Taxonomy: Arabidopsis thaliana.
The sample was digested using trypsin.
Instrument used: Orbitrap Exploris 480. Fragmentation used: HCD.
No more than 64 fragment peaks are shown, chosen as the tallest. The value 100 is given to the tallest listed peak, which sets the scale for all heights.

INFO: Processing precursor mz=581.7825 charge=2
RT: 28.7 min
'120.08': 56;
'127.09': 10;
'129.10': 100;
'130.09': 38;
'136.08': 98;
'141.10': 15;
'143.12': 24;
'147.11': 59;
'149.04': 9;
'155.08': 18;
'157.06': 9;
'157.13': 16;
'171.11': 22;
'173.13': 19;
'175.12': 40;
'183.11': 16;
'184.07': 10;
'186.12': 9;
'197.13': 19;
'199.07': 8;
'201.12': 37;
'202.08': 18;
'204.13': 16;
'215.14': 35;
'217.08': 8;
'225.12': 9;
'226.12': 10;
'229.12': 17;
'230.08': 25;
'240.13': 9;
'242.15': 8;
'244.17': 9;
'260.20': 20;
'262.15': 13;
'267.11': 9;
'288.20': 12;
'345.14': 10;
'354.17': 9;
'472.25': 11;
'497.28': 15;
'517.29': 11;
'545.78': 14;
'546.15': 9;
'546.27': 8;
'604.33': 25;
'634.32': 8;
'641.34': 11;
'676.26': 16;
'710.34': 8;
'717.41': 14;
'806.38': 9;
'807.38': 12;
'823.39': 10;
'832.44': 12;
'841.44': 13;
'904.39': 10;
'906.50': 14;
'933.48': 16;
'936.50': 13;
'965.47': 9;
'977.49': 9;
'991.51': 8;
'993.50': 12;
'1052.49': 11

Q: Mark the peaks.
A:
  129.10 y1-H2O
  130.09 y1-NH3
  147.11 y1
  202.08 a2
  230.08 b2
  260.20 y2
  345.14 internal SAAD
  517.29 y5
  604.33 y6
  717.41 y7
  832.44 y8
  933.48 y9

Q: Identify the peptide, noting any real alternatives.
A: NDTDLSAADLK
Estimated probability: 99%

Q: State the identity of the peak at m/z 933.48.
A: The annotation at m/z 933.48 is y9, which stands for the last 9 residues (TDLSAADLK), charge 1+.